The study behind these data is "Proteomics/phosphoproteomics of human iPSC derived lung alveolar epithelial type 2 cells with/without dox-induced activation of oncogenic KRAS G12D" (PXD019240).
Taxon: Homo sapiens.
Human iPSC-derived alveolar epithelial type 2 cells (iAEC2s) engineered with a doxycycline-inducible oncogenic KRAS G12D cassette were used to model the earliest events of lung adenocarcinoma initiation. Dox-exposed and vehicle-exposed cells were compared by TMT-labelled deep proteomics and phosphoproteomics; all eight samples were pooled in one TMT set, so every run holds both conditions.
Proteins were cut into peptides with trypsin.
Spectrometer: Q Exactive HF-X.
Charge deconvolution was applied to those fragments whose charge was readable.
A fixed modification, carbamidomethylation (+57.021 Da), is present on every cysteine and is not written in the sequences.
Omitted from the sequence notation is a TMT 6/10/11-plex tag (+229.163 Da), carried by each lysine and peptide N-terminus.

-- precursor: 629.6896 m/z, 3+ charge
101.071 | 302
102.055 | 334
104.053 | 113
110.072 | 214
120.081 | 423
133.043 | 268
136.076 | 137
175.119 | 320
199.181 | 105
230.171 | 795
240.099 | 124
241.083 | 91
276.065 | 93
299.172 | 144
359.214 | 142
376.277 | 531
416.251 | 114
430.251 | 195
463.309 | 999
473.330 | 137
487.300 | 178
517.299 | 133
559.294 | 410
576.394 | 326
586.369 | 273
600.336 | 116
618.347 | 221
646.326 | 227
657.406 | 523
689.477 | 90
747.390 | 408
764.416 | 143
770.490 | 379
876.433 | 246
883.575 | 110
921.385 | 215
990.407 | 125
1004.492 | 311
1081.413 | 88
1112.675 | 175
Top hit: WTTEEQLLAVQAIR (confidence 0.99)
Formula: C82[13C]4H140N21[15N]O25; Mass error: +0.3 ppm; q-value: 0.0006; From protein: REST corepressor 1 (RCOR1, Q9UKL0); Protein positions: 386-399; Residues whose order the peaks leave open: Q11-I13
Fragment ions:
m/z 101.07: imm(Q)
m/z 102.06: imm(E)
m/z 175.12: y1
m/z 230.17: whole tag
m/z 299.17: AVQ internal
m/z 416.25: b1
m/z 487.30: y4
m/z 517.30: b2
m/z 586.37: y5
m/z 600.34: b3-H2O
m/z 618.35: b3
m/z 657.41: y6
m/z 747.39: b4
m/z 770.49: y7
m/z 876.43: b5
m/z 883.58: y8
m/z 1004.49: b6